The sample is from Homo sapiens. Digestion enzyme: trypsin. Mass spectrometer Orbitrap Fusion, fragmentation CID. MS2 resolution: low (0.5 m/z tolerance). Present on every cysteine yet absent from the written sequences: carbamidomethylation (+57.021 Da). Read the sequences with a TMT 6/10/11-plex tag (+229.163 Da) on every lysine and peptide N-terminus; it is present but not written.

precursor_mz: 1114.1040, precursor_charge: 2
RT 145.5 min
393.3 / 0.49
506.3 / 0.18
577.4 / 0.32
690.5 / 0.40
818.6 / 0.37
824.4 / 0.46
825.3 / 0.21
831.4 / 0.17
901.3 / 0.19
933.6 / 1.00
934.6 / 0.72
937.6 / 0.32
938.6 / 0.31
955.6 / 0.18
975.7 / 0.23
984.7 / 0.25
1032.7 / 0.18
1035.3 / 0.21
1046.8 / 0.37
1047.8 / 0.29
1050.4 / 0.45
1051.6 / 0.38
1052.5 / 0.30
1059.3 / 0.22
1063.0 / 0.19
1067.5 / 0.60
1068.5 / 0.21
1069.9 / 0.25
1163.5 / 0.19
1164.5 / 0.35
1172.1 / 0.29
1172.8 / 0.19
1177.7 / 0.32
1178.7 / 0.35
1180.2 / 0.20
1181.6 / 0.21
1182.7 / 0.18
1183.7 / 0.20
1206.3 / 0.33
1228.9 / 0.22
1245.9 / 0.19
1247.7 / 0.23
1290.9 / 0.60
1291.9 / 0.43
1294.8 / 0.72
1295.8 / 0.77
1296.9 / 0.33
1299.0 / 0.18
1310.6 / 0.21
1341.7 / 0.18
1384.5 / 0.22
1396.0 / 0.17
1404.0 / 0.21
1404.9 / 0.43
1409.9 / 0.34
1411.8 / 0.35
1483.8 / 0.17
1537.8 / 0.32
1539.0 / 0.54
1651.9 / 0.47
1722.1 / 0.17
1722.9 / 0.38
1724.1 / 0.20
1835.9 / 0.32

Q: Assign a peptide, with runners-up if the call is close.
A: YLALQDLMLLSQYSPSR
Probability: 0.99

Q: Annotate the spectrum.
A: y7 at 824.4, y8 at 937.6, y9 at 1050.4, y10 at 1181.6, y11 at 1294.8, y12 at 1409.9, y13 at 1537.8, y15 at 1722.1, b1 at 393.3, b2 at 506.3, b3 at 577.4, b4 at 690.5, b5 at 818.6, b6 at 933.6, b7 at 1046.8, b8 at 1177.7, b9 at 1290.9, b10 at 1404.0, y9-H2O at 1032.7, y7 isotope at 825.3, b6 isotope at 934.6, b7 isotope at 1047.8, y10 isotope at 1182.7, b9 isotope at 1291.9

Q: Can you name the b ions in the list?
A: b1, b2, b3, b4, b5, b6, b7, b8, b9 and b10.

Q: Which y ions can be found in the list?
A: y7, y8, y9, y10, y11, y12, y13 and y15.

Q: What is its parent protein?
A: Nucleoporin NDC1 (NDC1, Q9BTX1), residues 329 to 345.

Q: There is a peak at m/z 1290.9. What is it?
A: Peak at m/z 1290.9, assigned b9: the first 9 residues (YLALQDLML), charge 1+.